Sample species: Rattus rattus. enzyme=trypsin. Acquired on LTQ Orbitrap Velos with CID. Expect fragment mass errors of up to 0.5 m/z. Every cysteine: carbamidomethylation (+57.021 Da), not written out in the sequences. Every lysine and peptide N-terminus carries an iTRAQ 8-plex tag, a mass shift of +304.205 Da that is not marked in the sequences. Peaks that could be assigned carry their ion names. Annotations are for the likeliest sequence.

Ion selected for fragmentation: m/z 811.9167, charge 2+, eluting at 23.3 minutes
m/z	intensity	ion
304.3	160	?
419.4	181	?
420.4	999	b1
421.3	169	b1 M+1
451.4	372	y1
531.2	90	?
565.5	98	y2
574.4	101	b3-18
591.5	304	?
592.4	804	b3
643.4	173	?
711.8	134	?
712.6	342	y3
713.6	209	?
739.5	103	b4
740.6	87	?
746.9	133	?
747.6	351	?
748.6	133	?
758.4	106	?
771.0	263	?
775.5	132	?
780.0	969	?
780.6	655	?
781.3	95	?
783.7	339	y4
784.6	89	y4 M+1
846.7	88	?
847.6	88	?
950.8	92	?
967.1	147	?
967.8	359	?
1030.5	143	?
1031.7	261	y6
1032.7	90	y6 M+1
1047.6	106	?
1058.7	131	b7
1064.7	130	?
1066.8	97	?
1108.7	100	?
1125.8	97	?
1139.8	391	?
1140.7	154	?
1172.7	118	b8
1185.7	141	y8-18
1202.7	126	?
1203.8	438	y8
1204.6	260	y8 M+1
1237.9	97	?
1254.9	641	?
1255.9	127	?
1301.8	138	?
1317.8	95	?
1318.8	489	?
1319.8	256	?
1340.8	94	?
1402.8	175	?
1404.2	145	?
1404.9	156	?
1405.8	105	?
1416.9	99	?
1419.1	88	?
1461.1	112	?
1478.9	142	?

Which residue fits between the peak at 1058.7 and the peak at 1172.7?
Spacing 114.0 -> asparagine (N), residue mass 114.0.

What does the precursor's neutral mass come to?
Using (m/z − 1.00728) × 2, the mass is 1621.819 Da.

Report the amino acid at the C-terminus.
K (lysine).

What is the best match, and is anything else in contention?
1. DGDM[Oxidation]TAFNK (prob. 0.99)

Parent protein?
Eukaryotic translation initiation factor 4E nuclear import factor 1 (Eif4enif1, A0A8I6A9M0, Rattus norvegicus), residues 497 to 505.